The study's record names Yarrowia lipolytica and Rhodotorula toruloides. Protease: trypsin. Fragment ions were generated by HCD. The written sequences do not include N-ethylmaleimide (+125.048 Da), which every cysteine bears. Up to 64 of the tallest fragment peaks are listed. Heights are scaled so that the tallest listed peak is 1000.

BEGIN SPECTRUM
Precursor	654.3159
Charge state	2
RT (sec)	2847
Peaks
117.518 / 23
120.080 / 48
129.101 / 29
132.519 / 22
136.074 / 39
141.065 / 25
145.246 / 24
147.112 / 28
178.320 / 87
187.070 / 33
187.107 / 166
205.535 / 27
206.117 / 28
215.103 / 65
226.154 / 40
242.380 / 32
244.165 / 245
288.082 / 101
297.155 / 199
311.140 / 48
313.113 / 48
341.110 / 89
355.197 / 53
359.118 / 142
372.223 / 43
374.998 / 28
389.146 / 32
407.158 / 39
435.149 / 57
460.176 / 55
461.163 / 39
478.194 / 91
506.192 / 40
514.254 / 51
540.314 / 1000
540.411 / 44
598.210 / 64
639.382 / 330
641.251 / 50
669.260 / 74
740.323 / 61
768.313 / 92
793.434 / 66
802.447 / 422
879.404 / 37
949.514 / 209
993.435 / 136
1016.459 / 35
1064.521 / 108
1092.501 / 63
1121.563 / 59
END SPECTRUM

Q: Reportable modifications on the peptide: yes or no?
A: Yes, this peptide has deamidation on N2.

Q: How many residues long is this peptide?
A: 12 residues.

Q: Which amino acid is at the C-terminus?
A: The residue is lysine (K).

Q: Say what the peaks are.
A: 120.080 is immonium F, 129.101 is y1-H2O, 136.074 is immonium Y, 147.112 is y1, 187.070 is b2, 226.154 is y2-H2O, 244.165 is y2, 288.082 is int N(deam)GD, 297.155 is int PAQ, 311.140 is int FY, 341.110 is b4-H2O, 355.197 is y3-NH3, 359.118 is b4, 372.223 is y3, 435.149 is int N(deam)GDF, 478.194 is a5, 506.192 is b5, 540.314 is y5, 639.382 is y6, 641.251 is a6, 669.260 is b6, 740.323 is a7, 768.313 is b7, 802.447 is y7, 949.514 is y8, 1064.521 is y9, 1121.563 is y10

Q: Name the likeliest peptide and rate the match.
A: {"AN(deam)GDFYVPAQPK": "very strong"}